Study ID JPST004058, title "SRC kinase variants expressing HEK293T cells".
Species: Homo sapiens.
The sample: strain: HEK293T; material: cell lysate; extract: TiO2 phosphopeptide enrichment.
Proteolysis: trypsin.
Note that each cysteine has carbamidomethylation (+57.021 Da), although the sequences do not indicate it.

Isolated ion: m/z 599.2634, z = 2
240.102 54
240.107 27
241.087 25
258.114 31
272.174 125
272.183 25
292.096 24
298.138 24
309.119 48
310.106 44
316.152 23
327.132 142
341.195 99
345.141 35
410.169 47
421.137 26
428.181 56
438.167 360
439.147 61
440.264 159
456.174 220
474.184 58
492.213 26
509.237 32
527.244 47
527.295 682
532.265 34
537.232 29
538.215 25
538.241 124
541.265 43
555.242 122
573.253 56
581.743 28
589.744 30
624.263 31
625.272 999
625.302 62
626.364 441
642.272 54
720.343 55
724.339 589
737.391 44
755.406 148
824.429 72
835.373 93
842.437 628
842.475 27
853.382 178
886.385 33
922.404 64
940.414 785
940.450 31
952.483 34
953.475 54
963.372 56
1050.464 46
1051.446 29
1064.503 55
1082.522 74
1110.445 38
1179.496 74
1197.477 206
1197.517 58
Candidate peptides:
* EQSEVSVS[+79.9663]PR (0.99)
Mods: phosphorylation on S8
Chemical formula: C45H77N14O22P
Explained intensity: 75%
Backbone bonds with an ion: 6 of 9
Organism: Homo sapiens
Fragment assignments: 272.174 (y2), 538.241 (y4), 625.272 (y5), 724.339 (y6), 853.382 (y7), 940.414 (y8), 345.141 (b3), 474.184 (b4), 573.253 (b5), 341.195 (y3-H3PO4), 440.264 (y4-H3PO4), 527.295 (y5-H3PO4), 626.364 (y6-H3PO4), 755.406 (y7-H3PO4), 835.373 (y7-H2O), 842.437 (y8-H3PO4), 922.404 (y8-H2O), 1050.464 (y9-H2O), 1051.446 (y9-NH3), 240.102 (b2-H2O), 327.132 (b3-H2O), 456.174 (b4-H2O), 555.242 (b5-H2O), 642.272 (b6-H2O), 1197.517 (parent), 298.138 (internal-SEV-H2O), 316.152 (internal-SEV)